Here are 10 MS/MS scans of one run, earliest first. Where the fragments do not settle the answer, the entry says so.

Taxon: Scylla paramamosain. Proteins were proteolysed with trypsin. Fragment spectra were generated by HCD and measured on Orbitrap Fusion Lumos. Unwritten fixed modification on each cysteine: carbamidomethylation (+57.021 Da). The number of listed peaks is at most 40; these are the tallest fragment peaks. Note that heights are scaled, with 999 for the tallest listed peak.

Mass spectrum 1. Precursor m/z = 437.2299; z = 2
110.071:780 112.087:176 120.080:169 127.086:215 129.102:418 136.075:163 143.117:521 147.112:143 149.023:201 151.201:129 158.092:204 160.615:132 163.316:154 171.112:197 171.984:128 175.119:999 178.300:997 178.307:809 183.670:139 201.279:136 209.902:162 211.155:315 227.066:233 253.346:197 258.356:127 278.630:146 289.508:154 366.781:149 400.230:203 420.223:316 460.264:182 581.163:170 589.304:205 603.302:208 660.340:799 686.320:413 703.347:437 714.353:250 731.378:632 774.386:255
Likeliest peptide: VANENK(carb)R
ID confidence: fairly confident
Other possibilities: none found
Fragment matches: 175.119 y1+ | 460.264 y3+ | 589.304 y4+ | 703.347 y5+ | 774.386 y6+ | 171.112 b2+ | 158.092 y1-NH3+ | 686.320 y5-NH3+ | 143.117 a2+ | 112.087 imm(R-NH3)

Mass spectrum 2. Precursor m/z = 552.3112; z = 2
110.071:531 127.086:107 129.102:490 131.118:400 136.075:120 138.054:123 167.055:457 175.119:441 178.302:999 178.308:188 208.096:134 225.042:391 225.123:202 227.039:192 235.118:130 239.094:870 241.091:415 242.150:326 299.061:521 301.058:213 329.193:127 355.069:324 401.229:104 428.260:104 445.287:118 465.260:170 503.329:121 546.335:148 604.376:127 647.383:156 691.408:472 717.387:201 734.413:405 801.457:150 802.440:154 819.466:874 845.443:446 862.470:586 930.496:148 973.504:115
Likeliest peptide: IQQSTTVK(carb)R
ID confidence: fairly confident
Other possibilities: none found
Fragment matches: 175.119 y1+ | 445.287 y3+ | 546.335 y4+ | 647.383 y5+ | 734.413 y6+ | 862.470 y7+ | 242.150 b2+ | 465.260 b8++ | 329.193 y2-NH3+ | 428.260 y3-NH3+ | 717.387 y6-NH3+ | 845.443 y7-NH3+ | 973.504 y8-NH3+ | 225.123 b2-NH3+

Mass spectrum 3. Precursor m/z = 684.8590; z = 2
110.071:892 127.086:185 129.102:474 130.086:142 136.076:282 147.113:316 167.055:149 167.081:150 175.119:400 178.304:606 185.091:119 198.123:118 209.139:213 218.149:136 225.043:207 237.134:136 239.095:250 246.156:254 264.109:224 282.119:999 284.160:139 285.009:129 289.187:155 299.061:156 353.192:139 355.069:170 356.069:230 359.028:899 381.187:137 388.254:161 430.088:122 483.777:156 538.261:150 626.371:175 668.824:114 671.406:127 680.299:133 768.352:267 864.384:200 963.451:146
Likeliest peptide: SGHVSETPSVVAAK
ID confidence: confident
Other possibilities: none found
Fragment matches: 147.113 y1+ | 218.149 y2+ | 289.187 y3+ | 388.254 y4+ | 671.406 y7+ | 282.119 b3+ | 381.187 b4+ | 129.102 y1-H2O+ | 130.086 y1-NH3+ | 264.109 b3-H2O+ | 680.299 b7-H2O+ | 864.384 b9-H2O+ | 963.451 b10-H2O+ | 353.192 a4+ | 284.160 int. PSV | 110.071 imm(H)

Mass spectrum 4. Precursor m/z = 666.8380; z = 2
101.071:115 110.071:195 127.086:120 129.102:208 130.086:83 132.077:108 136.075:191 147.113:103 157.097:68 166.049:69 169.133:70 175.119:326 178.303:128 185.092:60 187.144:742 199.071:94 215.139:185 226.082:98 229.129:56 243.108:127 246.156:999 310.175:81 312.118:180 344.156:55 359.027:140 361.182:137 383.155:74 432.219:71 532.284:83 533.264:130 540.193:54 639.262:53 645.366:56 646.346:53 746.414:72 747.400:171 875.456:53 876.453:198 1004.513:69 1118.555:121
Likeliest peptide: TLNQETITAN(deam)AR
ID confidence: confident
Other possibilities: none found
Fragment matches: 175.119 y1+ | 246.156 y2+ | 361.182 y3+ | 432.219 y4+ | 533.264 y5+ | 646.346 y6+ | 747.400 y7+ | 215.139 b2+ | 229.129 y2-NH3+ | 344.156 y3-NH3+ | 187.144 a2+ | 243.108 int. NQ | 101.071 imm(Q)

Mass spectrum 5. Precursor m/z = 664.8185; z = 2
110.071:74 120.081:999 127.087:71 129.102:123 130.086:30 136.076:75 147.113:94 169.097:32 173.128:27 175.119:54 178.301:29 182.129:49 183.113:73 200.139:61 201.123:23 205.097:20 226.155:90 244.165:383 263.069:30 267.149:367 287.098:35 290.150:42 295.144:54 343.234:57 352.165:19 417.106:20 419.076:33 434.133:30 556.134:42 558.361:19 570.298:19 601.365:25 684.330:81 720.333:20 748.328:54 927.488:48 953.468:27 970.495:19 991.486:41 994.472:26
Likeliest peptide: FFGNDM(ox)SK(carb)VPK
ID confidence: fairly confident
Other possibilities: (carb)-FFGNDM(ox)SKVPK [doubtful]
Fragment matches, assuming the first: 147.113 y1+ | 244.165 y2+ | 343.234 y3+ | 601.365 y5+ | 295.144 b2+ | 352.165 b3+ | 129.102 y1-H2O+ | 130.086 y1-NH3+ | 226.155 y2-H2O+ | 970.495 y9-CH4SO+ | 267.149 a2+ | 205.097 int. FG | 263.069 int. DM(ox) | 287.098 int. GND | 434.133 int. GNDM(ox) | 120.081 imm(F)

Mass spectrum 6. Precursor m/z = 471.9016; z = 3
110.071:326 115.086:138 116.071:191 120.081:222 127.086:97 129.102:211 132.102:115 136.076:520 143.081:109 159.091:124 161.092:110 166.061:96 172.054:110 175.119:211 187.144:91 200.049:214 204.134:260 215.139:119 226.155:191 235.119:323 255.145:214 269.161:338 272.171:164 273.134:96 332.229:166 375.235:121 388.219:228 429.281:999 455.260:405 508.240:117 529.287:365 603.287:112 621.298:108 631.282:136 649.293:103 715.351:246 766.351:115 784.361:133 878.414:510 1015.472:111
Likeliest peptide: STLPHYADAWPR
ID confidence: confident
Other possibilities: none found
Fragment matches: 175.119 y1+ | 272.171 y2+ | 529.287 y4+ | 715.351 y6+ | 878.414 y7+ | 1015.472 y8+ | 508.240 y8++ | 255.145 y2-NH3+ | 161.092 a2+ | 110.071 imm(H) | 136.076 imm(Y) | 159.091 imm(W)

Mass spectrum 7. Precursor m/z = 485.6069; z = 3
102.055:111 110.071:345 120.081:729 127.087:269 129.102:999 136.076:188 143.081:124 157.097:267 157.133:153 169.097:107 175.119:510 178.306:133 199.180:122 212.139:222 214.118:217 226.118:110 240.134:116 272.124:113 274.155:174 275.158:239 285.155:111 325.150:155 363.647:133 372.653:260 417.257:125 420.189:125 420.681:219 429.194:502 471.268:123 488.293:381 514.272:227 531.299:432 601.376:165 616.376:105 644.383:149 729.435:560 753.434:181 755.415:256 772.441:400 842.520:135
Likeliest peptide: GVEAAAAIGAINAK(carb)R
ID confidence: tentative
Other possibilities: none found
Fragment matches: 175.119 y1+ | 417.257 y3+ | 531.299 y4+ | 644.383 y5+ | 772.441 y7+ | 157.097 b2+ | 514.272 y4-NH3+ | 755.415 y7-NH3+ | 129.102 a2+ | 214.118 int. AAA | 272.124 int. EAA | 285.155 int. AAAA | 102.055 imm(E)

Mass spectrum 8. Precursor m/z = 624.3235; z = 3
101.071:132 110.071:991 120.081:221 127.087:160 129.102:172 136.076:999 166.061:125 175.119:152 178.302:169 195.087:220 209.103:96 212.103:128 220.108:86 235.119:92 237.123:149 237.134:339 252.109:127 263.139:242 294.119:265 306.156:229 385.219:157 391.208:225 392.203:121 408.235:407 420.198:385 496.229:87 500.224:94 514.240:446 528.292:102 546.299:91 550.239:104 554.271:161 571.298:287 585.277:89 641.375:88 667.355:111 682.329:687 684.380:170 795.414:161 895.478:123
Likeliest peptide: VHK(carb)YLQTYIPAHGGPF
ID confidence: fairly confident
Other possibilities: none found
Fragment matches: 263.139 y2+ | 514.240 y5+ | 585.277 y6+ | 682.329 y7+ | 795.414 y8+ | 237.134 b2+ | 408.235 b3+ | 571.298 b4+ | 684.380 b5+ | 391.208 b3-NH3+ | 554.271 b4-NH3+ | 667.355 b5-NH3+ | 895.478 b7-H2O+ | 195.087 int. HG | 209.103 int. AH | 212.103 int. GGP | 252.109 int. HGG | 306.156 int. PAH | 420.198 int. PAHGG | 101.071 imm(Q) | 110.071 imm(H) | 120.081 imm(F) | 136.076 imm(Y)

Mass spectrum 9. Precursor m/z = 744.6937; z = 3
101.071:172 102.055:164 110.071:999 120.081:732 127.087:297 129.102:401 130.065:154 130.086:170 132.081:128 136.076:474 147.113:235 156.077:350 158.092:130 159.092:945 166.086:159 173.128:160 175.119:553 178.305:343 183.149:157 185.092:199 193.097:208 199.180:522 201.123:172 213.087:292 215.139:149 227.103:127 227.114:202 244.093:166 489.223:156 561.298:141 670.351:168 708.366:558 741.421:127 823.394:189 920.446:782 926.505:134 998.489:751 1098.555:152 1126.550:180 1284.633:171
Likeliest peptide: SRPEVTVGGDQWPDFTVGER
ID confidence: fairly confident
Other possibilities: none found
Fragment matches: 175.119 y1+ | 561.298 y5+ | 708.366 y6+ | 823.394 y7+ | 920.446 y8+ | 670.351 b6+ | 998.489 b10+ | 1126.550 b11+ | 158.092 y1-NH3+ | 227.114 b2-NH3+ | 1098.555 a11+ | 173.128 int. VT-CO | 185.092 int. PD-CO | 201.123 int. VT | 213.087 int. PD | 227.103 int. PE | 244.093 int. DQ | 101.071 imm(Q) | 102.055 imm(E) | 120.081 imm(F) | 159.092 imm(W)

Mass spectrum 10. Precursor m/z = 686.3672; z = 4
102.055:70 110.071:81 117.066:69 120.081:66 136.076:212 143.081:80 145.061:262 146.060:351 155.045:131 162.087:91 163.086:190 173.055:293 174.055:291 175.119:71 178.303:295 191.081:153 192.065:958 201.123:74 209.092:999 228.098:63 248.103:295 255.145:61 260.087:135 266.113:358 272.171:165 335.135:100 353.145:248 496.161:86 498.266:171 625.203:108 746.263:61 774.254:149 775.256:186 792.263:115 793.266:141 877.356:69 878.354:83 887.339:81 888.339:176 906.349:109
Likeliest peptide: unidentified